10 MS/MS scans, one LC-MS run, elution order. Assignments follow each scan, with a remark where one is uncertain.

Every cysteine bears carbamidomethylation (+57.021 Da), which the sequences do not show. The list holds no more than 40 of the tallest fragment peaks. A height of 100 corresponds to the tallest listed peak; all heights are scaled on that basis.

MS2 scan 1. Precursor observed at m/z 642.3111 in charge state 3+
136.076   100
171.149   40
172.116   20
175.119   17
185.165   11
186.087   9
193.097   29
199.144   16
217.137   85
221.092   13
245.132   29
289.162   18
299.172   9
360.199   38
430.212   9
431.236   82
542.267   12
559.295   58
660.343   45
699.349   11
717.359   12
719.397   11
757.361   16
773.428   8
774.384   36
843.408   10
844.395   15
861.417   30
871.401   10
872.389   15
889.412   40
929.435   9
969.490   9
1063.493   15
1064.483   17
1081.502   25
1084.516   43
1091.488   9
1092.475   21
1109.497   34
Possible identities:
  MLGQSSLVGYS[+27.9949]NTQAANR, probability 0.90
Calculated mass: 1923.9109 Da; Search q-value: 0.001; Protein's organism: Synechocystis sp.
Peak labels:
136.076   100 = imm Y
171.149   40 = none
172.116   20 = none
175.119   17 = y1
185.165   11 = none
186.087   9 = GQ internal
193.097   29 = GY-CO internal
199.144   16 = none
217.137   85 = a2
221.092   13 = GY internal
245.132   29 = b2
289.162   18 = y2
299.172   9 = LGQ internal
360.199   38 = y3
430.212   9 = b4
431.236   82 = y4
542.267   12 = y5-NH3
559.295   58 = y5
660.343   45 = y6
699.349   11 = b7-H2O
717.359   12 = b7
719.397   11 = none
757.361   16 = y7-NH3
773.428   8 = none
774.384   36 = y7
843.408   10 = none
844.395   15 = none
861.417   30 = none
871.401   10 = y8-H2O
872.389   15 = y8-NH3
889.412   40 = y8
929.435   9 = none
969.490   9 = none
1063.493   15 = none
1064.483   17 = none
1081.502   25 = none
1084.516   43 = none
1091.488   9 = y10-H2O
1092.475   21 = y10-NH3
1109.497   34 = y10

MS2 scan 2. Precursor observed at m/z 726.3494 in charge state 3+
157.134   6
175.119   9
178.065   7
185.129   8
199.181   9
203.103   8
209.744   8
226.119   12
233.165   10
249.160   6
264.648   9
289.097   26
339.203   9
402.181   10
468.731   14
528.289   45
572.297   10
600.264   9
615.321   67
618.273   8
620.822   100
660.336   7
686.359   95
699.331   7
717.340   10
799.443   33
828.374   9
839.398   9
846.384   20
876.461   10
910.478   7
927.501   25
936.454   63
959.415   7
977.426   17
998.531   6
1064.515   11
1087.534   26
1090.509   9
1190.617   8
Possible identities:
  TTN[+0.9840]QTAVEMICQLASPQQR, probability 0.75
  TTNQ[+0.9840]TAVEMICQLASPQQR, probability 0.20
Same sequence; the site is what is uncertain.
Protein's organism: Synechocystis sp.
Peak labels (best match):
157.134   6 = LA-CO internal
175.119   9 = y1
178.065   7 = none
185.129   8 = LA internal
199.181   9 = none
203.103   8 = b2
209.744   8 = none
226.119   12 = PQ internal
233.165   10 = none
249.160   6 = none
264.648   9 = y4++
289.097   26 = CQ internal
339.203   9 = none
402.181   10 = ICQ internal
468.731   14 = none
528.289   45 = y4
572.297   10 = none
600.264   9 = b6-H2O
615.321   67 = y5
618.273   8 = b6
620.822   100 = none
660.336   7 = none
686.359   95 = y6
699.331   7 = b7-H2O
717.340   10 = b7
799.443   33 = y7
828.374   9 = b8-H2O
839.398   9 = none
846.384   20 = b8
876.461   10 = none
910.478   7 = y8-NH3
927.501   25 = y8
936.454   63 = none
959.415   7 = b9-H2O
977.426   17 = b9
998.531   6 = none
1064.515   11 = none
1087.534   26 = y9
1090.509   9 = b10
1190.617   8 = none

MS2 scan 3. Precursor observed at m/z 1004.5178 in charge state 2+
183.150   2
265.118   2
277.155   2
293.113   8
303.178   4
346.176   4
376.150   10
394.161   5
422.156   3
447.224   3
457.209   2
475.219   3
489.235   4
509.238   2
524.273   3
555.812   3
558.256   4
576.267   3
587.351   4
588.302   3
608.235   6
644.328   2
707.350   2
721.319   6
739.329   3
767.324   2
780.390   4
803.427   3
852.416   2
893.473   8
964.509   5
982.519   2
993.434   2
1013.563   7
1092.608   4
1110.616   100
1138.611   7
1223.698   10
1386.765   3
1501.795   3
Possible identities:
  YETLS[+27.9949]YLPPLTDQQIAK, probability 0.90
Calculated mass: 2007.0201 Da; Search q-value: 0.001; Protein's organism: Synechocystis sp.
Peak labels:
183.150   2 = none
265.118   2 = a2
277.155   2 = YL internal
293.113   8 = b2
303.178   4 = none
346.176   4 = none
376.150   10 = b3-H2O
394.161   5 = b3
422.156   3 = none
447.224   3 = none
457.209   2 = none
475.219   3 = none
489.235   4 = b4-H2O
509.238   2 = none
524.273   3 = PPLTD internal
555.812   3 = y10++
558.256   4 = none
576.267   3 = none
587.351   4 = y5
588.302   3 = none
608.235   6 = none
644.328   2 = none
707.350   2 = none
721.319   6 = none
739.329   3 = none
767.324   2 = b6-H2O
780.390   4 = none
803.427   3 = y7
852.416   2 = none
893.473   8 = none
964.509   5 = none
982.519   2 = none
993.434   2 = none
1013.563   7 = y9
1092.608   4 = y10-H2O
1110.616   100 = y10
1138.611   7 = none
1223.698   10 = y11
1386.765   3 = y12
1501.795   3 = y13

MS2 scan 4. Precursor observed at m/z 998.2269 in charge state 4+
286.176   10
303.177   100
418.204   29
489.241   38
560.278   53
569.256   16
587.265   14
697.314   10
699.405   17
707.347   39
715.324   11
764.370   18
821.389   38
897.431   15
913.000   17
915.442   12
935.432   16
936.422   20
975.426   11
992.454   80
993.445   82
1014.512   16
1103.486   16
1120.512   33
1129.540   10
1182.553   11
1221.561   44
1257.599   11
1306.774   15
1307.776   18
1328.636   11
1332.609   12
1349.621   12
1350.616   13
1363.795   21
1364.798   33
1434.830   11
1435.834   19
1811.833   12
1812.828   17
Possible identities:
  ALTDN[+0.9840]AQSLVN[+0.9840]GAAQAVYNKFPYTTQTQGNNFAADQR, probability 0.95
Calculated mass: 3988.8828 Da; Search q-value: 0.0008; Protein's organism: Synechocystis sp.
Peak labels:
286.176   10 = b3
303.177   100 = y2
418.204   29 = y3
489.241   38 = y4
560.278   53 = y5
569.256   16 = b6-H2O
587.265   14 = b6
697.314   10 = b7-H2O
699.405   17 = none
707.347   39 = y6
715.324   11 = b7
764.370   18 = none
821.389   38 = y7
897.431   15 = b9-H2O
913.000   17 = none
915.442   12 = b9
935.432   16 = y8
936.422   20 = none
975.426   11 = y9-NH3
992.454   80 = y9
993.445   82 = none
1014.512   16 = b10
1103.486   16 = y10-NH3
1120.512   33 = y10
1129.540   10 = b11
1182.553   11 = y20++
1221.561   44 = y11
1257.599   11 = b13
1306.774   15 = none
1307.776   18 = none
1328.636   11 = b14
1332.609   12 = none
1349.621   12 = y12
1350.616   13 = y12 isotope
1363.795   21 = none
1364.798   33 = none
1434.830   11 = none
1435.834   19 = none
1811.833   12 = y16
1812.828   17 = y16 isotope

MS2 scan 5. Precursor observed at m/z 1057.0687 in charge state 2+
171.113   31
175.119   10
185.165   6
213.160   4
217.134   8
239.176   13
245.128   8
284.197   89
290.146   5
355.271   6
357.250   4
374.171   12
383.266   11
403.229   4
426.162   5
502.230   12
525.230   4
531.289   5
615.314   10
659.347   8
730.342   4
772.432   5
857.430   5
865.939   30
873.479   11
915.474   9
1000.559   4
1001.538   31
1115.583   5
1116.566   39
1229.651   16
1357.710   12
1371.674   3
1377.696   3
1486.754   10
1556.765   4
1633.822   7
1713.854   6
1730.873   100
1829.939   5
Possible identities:
  AVIVPFEQLN[+0.9840]QTLQQIN[+0.9840]R, probability 0.98
Calculated mass: 2112.1215 Da; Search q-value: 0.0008; Protein's organism: Synechocystis sp.
Peak labels:
171.113   31 = b2
175.119   10 = y1
185.165   6 = VI-CO internal
213.160   4 = VI internal
217.134   8 = PF-CO internal
239.176   13 = none
245.128   8 = PF internal
284.197   89 = b3
290.146   5 = y2
355.271   6 = a4
357.250   4 = none
374.171   12 = PFE internal
383.266   11 = b4
403.229   4 = y3
426.162   5 = none
502.230   12 = PFEQ internal
525.230   4 = none
531.289   5 = y4
615.314   10 = PFEQL internal
659.347   8 = y5
730.342   4 = PFEQLN[+0.9840] internal
772.432   5 = y6
857.430   5 = y14-NH3++
865.939   30 = y14++
873.479   11 = y7
915.474   9 = y15++
1000.559   4 = none
1001.538   31 = y8
1115.583   5 = none
1116.566   39 = y9
1229.651   16 = y10
1357.710   12 = y11
1371.674   3 = none
1377.696   3 = none
1486.754   10 = y12
1556.765   4 = none
1633.822   7 = y13
1713.854   6 = y14-NH3
1730.873   100 = y14
1829.939   5 = y15

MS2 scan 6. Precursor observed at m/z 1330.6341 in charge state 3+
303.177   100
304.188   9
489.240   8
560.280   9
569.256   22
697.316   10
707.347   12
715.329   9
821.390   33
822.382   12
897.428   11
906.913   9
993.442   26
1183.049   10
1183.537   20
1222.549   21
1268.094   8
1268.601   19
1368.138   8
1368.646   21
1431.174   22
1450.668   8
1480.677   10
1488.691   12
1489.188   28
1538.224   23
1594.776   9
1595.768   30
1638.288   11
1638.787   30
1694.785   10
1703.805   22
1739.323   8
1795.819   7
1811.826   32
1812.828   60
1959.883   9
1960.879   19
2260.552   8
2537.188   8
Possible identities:
  ALTDN[+0.9840]AQSLVNGAAQAVYNKFPYTTQTQGN[+0.9840]NFAADQR, probability 0.50
  ALTDN[+0.9840]AQSLVNGAAQAVYNKFPYTTQTQGNN[+0.9840]FAADQR, probability 0.20
  ALTDNAQ[+0.9840]SLVNGAAQAVYNKFPYTTQTQGN[+0.9840]NFAADQR, probability 0.10
Same sequence; the site is what is uncertain.
Peak labels (best match):
303.177   100 = y2
304.188   9 = none
489.240   8 = y4
560.280   9 = y5
569.256   22 = b6-H2O
697.316   10 = b7-H2O
707.347   12 = y6
715.329   9 = b7
821.390   33 = y7
822.382   12 = none
897.428   11 = b9-H2O
906.913   9 = y16++
993.442   26 = y9
1183.049   10 = y20++
1183.537   20 = none
1222.549   21 = y11
1268.094   8 = y22++
1268.601   19 = y22++ isotope
1368.138   8 = none
1368.646   21 = none
1431.174   22 = none
1450.668   8 = none
1480.677   10 = none
1488.691   12 = y27++
1489.188   28 = y27++ isotope
1538.224   23 = y28++
1594.776   9 = y29++
1595.768   30 = none
1638.288   11 = y30++
1638.787   30 = y30++ isotope
1694.785   10 = none
1703.805   22 = none
1739.323   8 = none
1795.819   7 = none
1811.826   32 = none
1812.828   60 = y16
1959.883   9 = y17
1960.879   19 = y17 isotope
2260.552   8 = none
2537.188   8 = none

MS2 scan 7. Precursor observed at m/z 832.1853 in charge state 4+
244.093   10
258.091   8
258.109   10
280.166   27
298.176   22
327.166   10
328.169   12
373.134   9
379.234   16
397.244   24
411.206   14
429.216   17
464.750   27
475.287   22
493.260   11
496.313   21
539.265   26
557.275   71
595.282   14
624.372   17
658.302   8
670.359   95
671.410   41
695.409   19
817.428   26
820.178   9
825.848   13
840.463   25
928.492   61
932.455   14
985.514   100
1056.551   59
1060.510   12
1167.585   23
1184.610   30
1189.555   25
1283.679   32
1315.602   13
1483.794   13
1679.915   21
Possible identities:
  [+26.0157]-LGMTQIFDQESGISIPVTVVQAGPCPVTQVK, probability 0.90
Calculated mass: 3324.7098 Da; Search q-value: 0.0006; Protein's organism: Synechocystis sp.
Peak labels:
244.093   10 = DQ internal
258.091   8 = PC internal
258.109   10 = QE internal
280.166   27 = SIP-H2O internal
298.176   22 = SIP internal
327.166   10 = none
328.169   12 = b3
373.134   9 = DQE internal
379.234   16 = none
397.244   24 = SIPV internal
411.206   14 = b4-H2O
429.216   17 = b4
464.750   27 = y8++
475.287   22 = y4
493.260   11 = y9++
496.313   21 = PVTVV internal
539.265   26 = b5-H2O
557.275   71 = b5
595.282   14 = none
624.372   17 = PVTVVQ internal
658.302   8 = none
670.359   95 = b6
671.410   41 = y6
695.409   19 = none
817.428   26 = b7
820.178   9 = none
825.848   13 = none
840.463   25 = y16++
928.492   61 = y8
932.455   14 = b8
985.514   100 = y9
1056.551   59 = y10
1060.510   12 = b9
1167.585   23 = y11-NH3
1184.610   30 = y11
1189.555   25 = b10
1283.679   32 = y12
1315.602   13 = b12-H2O
1483.794   13 = y14
1679.915   21 = y16

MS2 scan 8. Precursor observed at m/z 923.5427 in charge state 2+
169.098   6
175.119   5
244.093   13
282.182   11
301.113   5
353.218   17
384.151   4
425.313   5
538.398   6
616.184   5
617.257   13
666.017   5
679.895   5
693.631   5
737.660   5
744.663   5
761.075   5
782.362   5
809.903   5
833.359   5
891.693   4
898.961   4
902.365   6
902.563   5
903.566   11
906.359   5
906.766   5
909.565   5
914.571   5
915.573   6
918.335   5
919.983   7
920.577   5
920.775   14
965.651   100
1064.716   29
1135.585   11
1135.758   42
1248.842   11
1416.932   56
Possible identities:
  AN[+0.9840]NEPALAVPLLLQIIR, probability 0.55
  ANN[+0.9840]EPALAVPLLLQIIR, probability 0.35
Same sequence; the site is what is uncertain.
Protein's organism: Synechocystis sp.
Peak labels (best match):
169.098   6 = PA internal
175.119   5 = y1
244.093   13 = NE internal
282.182   11 = PAL internal
301.113   5 = b3
353.218   17 = PALA internal
384.151   4 = none
425.313   5 = none
538.398   6 = none
616.184   5 = none
617.257   13 = none
666.017   5 = none
679.895   5 = none
693.631   5 = none
737.660   5 = none
744.663   5 = none
761.075   5 = none
782.362   5 = b8
809.903   5 = none
833.359   5 = none
891.693   4 = none
898.961   4 = none
902.365   6 = none
902.563   5 = none
903.566   11 = none
906.359   5 = none
906.766   5 = none
909.565   5 = none
914.571   5 = none
915.573   6 = none
918.335   5 = none
919.983   7 = none
920.577   5 = none
920.775   14 = none
965.651   100 = y8
1064.716   29 = y9
1135.585   11 = none
1135.758   42 = y10
1248.842   11 = y11
1416.932   56 = y13

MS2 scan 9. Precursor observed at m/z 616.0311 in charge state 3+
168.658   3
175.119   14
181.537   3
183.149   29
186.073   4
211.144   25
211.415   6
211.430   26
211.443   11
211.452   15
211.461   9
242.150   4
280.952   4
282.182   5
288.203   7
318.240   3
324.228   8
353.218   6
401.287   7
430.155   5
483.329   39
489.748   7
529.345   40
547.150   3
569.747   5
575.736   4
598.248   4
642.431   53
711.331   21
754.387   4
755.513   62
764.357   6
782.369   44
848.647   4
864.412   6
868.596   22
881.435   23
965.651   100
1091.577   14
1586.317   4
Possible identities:
  AN[+0.9840]NEPALAVPLLLQIIR, probability 0.50
  ANN[+0.9840]EPALAVPLLLQIIR, probability 0.45
Same sequence; the site is what is uncertain.
Protein's organism: Synechocystis sp.
Peak labels (best match):
168.658   3 = none
175.119   14 = y1
181.537   3 = none
183.149   29 = PL-CO internal
186.073   4 = none
211.144   25 = PL internal
211.415   6 = none
211.430   26 = none
211.443   11 = none
211.452   15 = none
211.461   9 = none
242.150   4 = LQ internal
280.952   4 = none
282.182   5 = PAL internal
288.203   7 = y2
318.240   3 = none
324.228   8 = PLL internal
353.218   6 = PALA internal
401.287   7 = y3
430.155   5 = b4
483.329   39 = y8++
489.748   7 = none
529.345   40 = y4
547.150   3 = none
569.747   5 = none
575.736   4 = none
598.248   4 = b6
642.431   53 = y5
711.331   21 = b7
754.387   4 = none
755.513   62 = y6
764.357   6 = b8-H2O
782.369   44 = b8
848.647   4 = none
864.412   6 = b9-NH3
868.596   22 = y7
881.435   23 = b9
965.651   100 = y8
1091.577   14 = b11
1586.317   4 = none

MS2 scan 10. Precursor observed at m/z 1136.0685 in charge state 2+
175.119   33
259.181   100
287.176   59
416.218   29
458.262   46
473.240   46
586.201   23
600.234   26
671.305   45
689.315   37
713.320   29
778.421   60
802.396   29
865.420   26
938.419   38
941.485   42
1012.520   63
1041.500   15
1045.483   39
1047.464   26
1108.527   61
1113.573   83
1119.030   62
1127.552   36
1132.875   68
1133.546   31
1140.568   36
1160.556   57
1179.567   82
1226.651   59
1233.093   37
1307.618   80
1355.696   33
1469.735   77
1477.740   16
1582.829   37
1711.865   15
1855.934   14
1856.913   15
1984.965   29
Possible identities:
  [+26.0157]-FLEGSELNELTAYFQSGALR, probability 0.85
Calculated mass: 2270.1219 Da; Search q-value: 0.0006; Protein's organism: Synechocystis sp.
Peak labels:
175.119   33 = y1
259.181   100 = a2
287.176   59 = b2
416.218   29 = b3
458.262   46 = none
473.240   46 = b4
586.201   23 = none
600.234   26 = none
671.305   45 = b6-H2O
689.315   37 = b6
713.320   29 = none
778.421   60 = y7
802.396   29 = b7
865.420   26 = none
938.419   38 = none
941.485   42 = y8
1012.520   63 = y9
1041.500   15 = none
1045.483   39 = b9
1047.464   26 = none
1108.527   61 = none
1113.573   83 = y10
1119.030   62 = none
1127.552   36 = precursor-NH3++
1132.875   68 = none
1133.546   31 = none
1140.568   36 = b10-H2O
1160.556   57 = none
1179.567   82 = none
1226.651   59 = y11
1233.093   37 = none
1307.618   80 = none
1355.696   33 = y12
1469.735   77 = y13
1477.740   16 = none
1582.829   37 = y14
1711.865   15 = y15
1855.934   14 = y17
1856.913   15 = none
1984.965   29 = y18

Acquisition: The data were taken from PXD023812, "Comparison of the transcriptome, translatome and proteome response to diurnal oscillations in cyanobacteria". This sample is of Synechocystis sp. PCC 6803 substr. GT-I origin. Conditions of this sample: strain: PCC 6803 substrain GT-I; material: cells; medium: BG-11; setting: turbidostat photobioreactor, artificial day-night light regime, 7% CO2. Proteins were subjected to digestion with trypsin. The peptide ions were fragmented by HCD; the mass spectrometer was Q Exactive HF.